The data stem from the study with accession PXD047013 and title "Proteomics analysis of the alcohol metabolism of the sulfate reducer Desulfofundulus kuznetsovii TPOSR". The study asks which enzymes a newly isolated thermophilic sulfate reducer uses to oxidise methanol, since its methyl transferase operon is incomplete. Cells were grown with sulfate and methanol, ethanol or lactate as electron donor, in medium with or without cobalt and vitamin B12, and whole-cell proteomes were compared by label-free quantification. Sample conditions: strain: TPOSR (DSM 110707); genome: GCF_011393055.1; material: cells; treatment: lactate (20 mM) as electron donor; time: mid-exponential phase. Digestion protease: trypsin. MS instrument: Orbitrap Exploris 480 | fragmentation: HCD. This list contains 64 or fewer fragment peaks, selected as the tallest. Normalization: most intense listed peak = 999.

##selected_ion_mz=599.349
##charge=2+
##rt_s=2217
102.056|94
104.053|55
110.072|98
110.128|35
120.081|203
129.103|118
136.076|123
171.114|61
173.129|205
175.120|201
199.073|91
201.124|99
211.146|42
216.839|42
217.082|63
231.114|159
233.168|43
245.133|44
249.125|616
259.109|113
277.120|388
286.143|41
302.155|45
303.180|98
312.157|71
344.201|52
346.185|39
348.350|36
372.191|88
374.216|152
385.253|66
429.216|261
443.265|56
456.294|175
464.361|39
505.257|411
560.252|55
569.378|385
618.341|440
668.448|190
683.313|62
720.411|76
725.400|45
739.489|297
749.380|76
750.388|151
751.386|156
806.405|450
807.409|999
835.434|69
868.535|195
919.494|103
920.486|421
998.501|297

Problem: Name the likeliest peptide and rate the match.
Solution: ESLEAVLAPLR
Assignment confidence: almost certain

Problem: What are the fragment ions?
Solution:
| m/z | ion |
|---|---|
| 102.06 | a1 |
| 175.12 | y1 |
| 199.07 | b2-H2O |
| 217.08 | b2 |
| 312.16 | b3-H2O |
| 385.25 | y3 |
| 456.29 | y4 |
| 569.38 | y5 |
| 668.45 | y6 |
| 739.49 | y7 |
| 868.54 | y8 |

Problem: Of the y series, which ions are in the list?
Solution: y1, y3, y4, y5, y6, y7 and y8.